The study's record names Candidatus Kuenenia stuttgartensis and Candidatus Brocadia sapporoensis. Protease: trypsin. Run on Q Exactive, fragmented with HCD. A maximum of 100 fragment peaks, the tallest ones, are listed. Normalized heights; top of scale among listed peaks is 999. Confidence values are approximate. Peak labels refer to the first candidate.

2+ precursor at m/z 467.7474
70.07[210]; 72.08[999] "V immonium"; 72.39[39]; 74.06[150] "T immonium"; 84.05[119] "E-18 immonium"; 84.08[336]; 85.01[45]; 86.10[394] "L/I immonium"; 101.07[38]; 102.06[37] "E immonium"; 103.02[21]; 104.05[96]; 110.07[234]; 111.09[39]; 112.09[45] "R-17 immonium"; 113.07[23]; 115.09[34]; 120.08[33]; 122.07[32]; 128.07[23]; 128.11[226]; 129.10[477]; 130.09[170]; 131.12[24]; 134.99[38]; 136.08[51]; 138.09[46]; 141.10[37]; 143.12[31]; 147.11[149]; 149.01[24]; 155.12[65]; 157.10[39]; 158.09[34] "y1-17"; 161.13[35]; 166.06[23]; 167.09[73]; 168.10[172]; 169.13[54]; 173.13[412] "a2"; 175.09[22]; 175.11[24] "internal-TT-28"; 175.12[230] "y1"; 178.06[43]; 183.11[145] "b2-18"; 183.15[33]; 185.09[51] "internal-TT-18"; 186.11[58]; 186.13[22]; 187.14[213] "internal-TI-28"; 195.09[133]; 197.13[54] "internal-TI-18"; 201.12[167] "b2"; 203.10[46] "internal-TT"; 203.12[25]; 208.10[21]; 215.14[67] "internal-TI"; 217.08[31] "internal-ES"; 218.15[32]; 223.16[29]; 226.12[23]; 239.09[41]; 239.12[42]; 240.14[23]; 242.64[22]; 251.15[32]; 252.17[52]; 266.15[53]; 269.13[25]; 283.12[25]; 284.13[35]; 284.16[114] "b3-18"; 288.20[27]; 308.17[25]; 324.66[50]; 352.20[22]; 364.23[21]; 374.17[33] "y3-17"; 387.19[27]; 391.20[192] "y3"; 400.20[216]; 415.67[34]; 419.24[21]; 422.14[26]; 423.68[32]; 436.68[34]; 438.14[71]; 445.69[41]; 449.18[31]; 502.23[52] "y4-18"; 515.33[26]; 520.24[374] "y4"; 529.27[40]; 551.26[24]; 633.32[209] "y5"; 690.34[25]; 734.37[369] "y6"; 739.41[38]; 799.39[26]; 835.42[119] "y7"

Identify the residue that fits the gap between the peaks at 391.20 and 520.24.
Taking the difference yields 129.04, in agreement with glutamate (E), residue mass 129.04.

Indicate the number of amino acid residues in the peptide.
It has 8 residues.

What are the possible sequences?
VTTIESER (near certain)

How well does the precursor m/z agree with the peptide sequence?
By calculation the m/z is 467.7456, which means an error of +3.8 ppm.

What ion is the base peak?
The peak at m/z 72.08 comes from V immonium, that is, the immonium ion of valine.

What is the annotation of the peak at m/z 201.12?
The ion observed at m/z 201.12 is b2. It represents the first 2 residues (VT), charge 1+.